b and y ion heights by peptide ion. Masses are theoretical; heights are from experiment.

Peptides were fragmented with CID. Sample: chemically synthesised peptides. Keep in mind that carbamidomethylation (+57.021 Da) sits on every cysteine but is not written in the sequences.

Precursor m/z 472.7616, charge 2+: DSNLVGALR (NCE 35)
(175.119 5%) y1+
(203.066 3%) b2+
(258.169 1%) y5++
(288.203 9%) y2+
(317.109 12%) b3+
(359.240 7%) y3+
(371.732 4%) y7++
(415.248 2%) y8++
(416.262 100%) y4+
(430.193 53%) b4+
(515.330 88%) y5+
(529.262 46%) b5+
(586.283 4%) b6+
(628.414 10%) y6+
(657.320 3%) b7+
(742.457 7%) y7+
(770.404 2%) b8+
(829.489 1%) y8+

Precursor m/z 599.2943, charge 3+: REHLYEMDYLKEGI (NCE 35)
(189.123 2%) y2+
(212.109 1%) b3++
(268.651 4%) b4++
(280.176 1%) y5++
(286.151 11%) b2+
(318.166 3%) y3+
(350.182 10%) b5++
(361.708 2%) y6++
(414.704 100%) b6++
(419.221 4%) y7++
(423.210 14%) b3+
(446.261 19%) y4+
(480.224 14%) b7++
(484.742 7%) y8++
(536.294 30%) b4+
(537.737 62%) b8++
(549.263 7%) y9++
(559.345 25%) y5+
(619.269 14%) b9++
(630.794 2%) y10++
(675.811 7%) b10++
(687.336 2%) y11++
(699.357 11%) b5+
(722.408 23%) y6+
(739.858 5%) b11++
(755.866 3%) y12++
(804.380 10%) b12++
(820.387 2%) y13++
(828.400 11%) b6+
(832.891 10%) b13++
(837.435 25%) y7+
(959.440 2%) b7+
(968.476 15%) y8+
(1074.467 3%) b8+
(1097.518 8%) y9+
(1237.531 1%) b9+
(1260.582 1%) y10+
(1350.615 1%) b10+

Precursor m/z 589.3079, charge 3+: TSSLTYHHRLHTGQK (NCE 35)
(189.087 4%) b2+
(217.124 1%) y4++
(275.171 1%) y2+
(276.119 1%) b3+
(332.193 1%) y3+
(342.195 1%) y6++
(389.203 1%) b4+
(395.690 1%) b7++
(420.246 4%) y7++
(433.241 2%) y4+
(488.775 7%) y8++
(490.251 1%) b5+
(542.270 3%) b9++
(557.305 9%) y9++
(570.299 2%) y5+
(638.837 15%) y10++
(653.314 1%) b6+
(667.342 2%) b11++
(683.383 2%) y6+
(689.360 42%) y11++
(717.865 1%) b12++
(745.902 28%) y12++
(746.376 28%) b13++
(789.418 100%) y13++
(790.373 31%) b7+
(810.406 15%) b14++
(832.934 17%) y14++
(839.485 1%) y7+
(927.432 1%) b8+
(976.544 1%) y8+
(1083.533 1%) b9+
(1113.602 1%) y9+
(1196.617 1%) b10+